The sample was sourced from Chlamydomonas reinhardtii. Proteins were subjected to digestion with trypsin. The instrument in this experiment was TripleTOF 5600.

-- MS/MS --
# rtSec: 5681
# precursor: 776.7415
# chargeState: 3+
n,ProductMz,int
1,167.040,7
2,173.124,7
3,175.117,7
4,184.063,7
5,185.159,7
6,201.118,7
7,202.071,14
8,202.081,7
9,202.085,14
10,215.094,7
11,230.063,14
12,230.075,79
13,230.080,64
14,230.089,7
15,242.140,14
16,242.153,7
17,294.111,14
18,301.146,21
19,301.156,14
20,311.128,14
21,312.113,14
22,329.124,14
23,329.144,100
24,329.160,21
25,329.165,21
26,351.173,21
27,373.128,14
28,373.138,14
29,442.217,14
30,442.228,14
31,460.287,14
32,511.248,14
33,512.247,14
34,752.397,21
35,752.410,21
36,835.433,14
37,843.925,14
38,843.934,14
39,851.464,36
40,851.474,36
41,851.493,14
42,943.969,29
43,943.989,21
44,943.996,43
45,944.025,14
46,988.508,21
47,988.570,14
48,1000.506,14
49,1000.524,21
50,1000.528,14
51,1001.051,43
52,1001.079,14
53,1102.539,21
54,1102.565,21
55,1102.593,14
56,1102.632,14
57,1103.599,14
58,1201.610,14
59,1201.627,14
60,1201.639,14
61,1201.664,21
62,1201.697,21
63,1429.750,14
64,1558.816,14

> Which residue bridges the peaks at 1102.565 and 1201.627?
Taking the difference yields 99.062, in agreement with valine (V), residue mass 99.068.

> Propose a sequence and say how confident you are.
NDVLSIQEDIVNHVEYTLAR, almost certain

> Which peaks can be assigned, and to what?
- 329.14: b3
- 230.08: b2
- 851.46: y7
- 301.15: a3
- 752.40: y6
- 943.99: y16++
- 988.51: y8
- 1000.52: y17++
- 1102.57: y9
- 312.11: b3-NH3
- 442.23: b4
- 460.29: y4
- 511.25: b5-H2O
- 843.93: y14++
- 1201.63: y10
- 1429.75: y12
- 1558.82: y13
- 175.12: y1
- 202.08: a2